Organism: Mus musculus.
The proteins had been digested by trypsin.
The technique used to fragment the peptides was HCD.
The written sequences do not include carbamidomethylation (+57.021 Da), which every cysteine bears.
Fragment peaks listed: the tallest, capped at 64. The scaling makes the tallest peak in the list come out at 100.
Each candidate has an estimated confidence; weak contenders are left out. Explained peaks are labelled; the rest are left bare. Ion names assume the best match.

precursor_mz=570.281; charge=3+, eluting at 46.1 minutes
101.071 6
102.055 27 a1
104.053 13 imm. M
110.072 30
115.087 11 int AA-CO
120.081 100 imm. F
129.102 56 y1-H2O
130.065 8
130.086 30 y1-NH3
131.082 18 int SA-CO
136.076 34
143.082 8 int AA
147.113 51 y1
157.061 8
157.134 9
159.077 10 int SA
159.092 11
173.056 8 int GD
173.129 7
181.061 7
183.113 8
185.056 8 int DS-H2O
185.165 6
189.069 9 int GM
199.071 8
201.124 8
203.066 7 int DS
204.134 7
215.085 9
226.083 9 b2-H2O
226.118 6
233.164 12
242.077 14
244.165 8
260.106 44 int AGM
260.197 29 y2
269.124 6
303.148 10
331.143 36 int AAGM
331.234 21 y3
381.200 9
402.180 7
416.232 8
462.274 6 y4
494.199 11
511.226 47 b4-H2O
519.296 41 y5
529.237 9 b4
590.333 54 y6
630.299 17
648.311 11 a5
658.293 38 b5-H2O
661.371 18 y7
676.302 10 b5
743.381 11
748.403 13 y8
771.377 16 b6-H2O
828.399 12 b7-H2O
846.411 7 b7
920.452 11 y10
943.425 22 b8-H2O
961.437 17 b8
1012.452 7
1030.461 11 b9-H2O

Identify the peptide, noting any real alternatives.
ENERFLGDSAAGMAIK [0.99]